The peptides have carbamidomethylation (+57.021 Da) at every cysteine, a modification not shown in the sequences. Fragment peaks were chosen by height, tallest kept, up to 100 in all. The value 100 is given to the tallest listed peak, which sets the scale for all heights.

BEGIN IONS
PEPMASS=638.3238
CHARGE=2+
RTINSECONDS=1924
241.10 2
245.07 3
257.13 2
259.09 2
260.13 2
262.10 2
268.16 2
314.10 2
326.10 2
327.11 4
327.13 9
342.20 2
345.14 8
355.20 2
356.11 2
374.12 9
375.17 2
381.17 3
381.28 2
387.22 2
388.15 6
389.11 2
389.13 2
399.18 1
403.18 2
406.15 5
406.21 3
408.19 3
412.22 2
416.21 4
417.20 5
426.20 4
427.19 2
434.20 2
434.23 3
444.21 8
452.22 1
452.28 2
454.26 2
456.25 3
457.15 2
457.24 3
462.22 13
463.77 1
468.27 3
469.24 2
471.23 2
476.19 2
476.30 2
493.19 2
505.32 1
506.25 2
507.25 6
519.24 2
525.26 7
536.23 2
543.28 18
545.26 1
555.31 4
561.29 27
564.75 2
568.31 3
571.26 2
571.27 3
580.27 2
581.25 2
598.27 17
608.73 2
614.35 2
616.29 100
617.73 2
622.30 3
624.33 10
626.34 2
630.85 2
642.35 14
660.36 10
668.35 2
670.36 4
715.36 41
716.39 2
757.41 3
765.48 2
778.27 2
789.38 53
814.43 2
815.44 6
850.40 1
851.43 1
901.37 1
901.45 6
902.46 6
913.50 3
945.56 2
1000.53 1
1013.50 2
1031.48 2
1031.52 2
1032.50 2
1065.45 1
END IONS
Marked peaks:
m/z 262.10: y2
m/z 406.15: y4
m/z 519.24: y5
m/z 616.29: y6
m/z 715.36: y7
m/z 814.43: y8
m/z 913.50: y9
m/z 1000.53: y10
m/z 462.22: b5
m/z 561.29: b6
m/z 660.36: b7
m/z 757.41: b8
m/z 388.15: y4-18
m/z 389.13: y4-17
m/z 345.14: b4-18
m/z 444.21: b5-18
m/z 543.28: b6-18
m/z 642.35: b7-18
m/z 355.20: internal-PIGS
m/z 469.24: internal-PIGSN
Candidate sequences:
1. SSTSVVVPIGSNE (almost certain, 99%)
PTMs: none
Matched intensity: 49%
Protein: Creatinine amidohydrolase family protein (CCNA_03693, A0A0H3CFN8)
Protein positions: 17-29
Taxon: Caulobacter vibrioides

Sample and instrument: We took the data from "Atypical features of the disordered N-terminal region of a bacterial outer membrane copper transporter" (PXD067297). Sample species: Caulobacter vibrioides NA1000. Recorded for this sample: strain: NA1000; medium: PYE. Protein digestion was performed with trypsin. Instrument: timsTOF Pro.